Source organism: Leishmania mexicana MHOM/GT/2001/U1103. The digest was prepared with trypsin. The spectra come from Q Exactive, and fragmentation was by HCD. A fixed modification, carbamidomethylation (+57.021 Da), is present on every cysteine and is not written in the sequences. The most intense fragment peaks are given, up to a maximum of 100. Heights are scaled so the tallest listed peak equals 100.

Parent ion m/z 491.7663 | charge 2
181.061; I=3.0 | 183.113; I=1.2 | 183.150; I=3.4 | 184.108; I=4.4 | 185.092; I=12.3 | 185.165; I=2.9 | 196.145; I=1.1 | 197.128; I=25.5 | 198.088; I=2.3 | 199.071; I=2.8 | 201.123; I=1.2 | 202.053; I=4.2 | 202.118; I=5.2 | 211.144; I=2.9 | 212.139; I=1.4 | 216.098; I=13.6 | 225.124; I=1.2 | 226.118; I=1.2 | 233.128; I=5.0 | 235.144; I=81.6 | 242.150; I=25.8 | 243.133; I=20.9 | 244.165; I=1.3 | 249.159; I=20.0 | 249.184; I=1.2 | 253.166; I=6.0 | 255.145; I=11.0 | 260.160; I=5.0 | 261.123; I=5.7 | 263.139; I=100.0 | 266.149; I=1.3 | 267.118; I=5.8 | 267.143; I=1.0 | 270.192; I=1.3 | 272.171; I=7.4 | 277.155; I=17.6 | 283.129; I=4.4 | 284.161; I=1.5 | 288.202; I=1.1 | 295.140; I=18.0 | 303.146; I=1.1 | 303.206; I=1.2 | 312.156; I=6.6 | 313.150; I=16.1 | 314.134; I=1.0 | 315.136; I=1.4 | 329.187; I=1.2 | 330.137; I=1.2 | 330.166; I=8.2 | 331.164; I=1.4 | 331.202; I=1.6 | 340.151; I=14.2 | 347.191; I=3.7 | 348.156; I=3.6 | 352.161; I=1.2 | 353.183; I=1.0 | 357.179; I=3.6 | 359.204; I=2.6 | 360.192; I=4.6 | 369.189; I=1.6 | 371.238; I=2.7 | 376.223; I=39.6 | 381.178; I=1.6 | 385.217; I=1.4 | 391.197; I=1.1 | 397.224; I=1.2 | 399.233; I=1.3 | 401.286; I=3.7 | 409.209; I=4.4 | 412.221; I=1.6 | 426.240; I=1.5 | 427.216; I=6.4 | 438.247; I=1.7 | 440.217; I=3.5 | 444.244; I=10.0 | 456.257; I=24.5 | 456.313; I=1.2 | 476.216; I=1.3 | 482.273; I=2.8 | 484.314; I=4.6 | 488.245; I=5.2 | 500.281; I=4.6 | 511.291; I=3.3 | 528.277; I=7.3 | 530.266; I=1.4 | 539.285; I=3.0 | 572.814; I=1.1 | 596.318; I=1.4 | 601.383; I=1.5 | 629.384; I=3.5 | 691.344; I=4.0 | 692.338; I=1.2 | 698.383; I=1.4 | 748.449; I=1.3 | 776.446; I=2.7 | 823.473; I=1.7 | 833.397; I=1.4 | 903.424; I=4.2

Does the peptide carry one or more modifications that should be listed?
No, there is none to report.

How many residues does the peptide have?
The peptide is 8 residues long.

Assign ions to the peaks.
- PS internal, 185.092
- SQ-H2O internal, 198.088
- SQ internal, 216.098
- YP-CO internal, 233.128
- a2, 235.144
- y2-H2O, 242.150
- y2-NH3, 243.133
- YL-CO internal, 249.159
- y2, 260.160
- YP internal, 261.123
- b2, 263.139
- YL internal, 277.155
- PSQ-H2O internal, 295.140
- PSQ internal, 313.150
- y3-NH3, 330.166
- y3, 347.191
- YPS internal, 348.156
- b3, 376.223
- y4-NH3, 427.216
- YLY internal, 440.217
- y4, 444.244
- YPSQ internal, 476.216
- a4, 511.291
- b4, 539.285

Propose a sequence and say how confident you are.
- VYLYPSQI | very strong, 99%

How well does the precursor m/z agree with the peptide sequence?
Theoretical m/z = 491.7658, thus error = +0.9 ppm.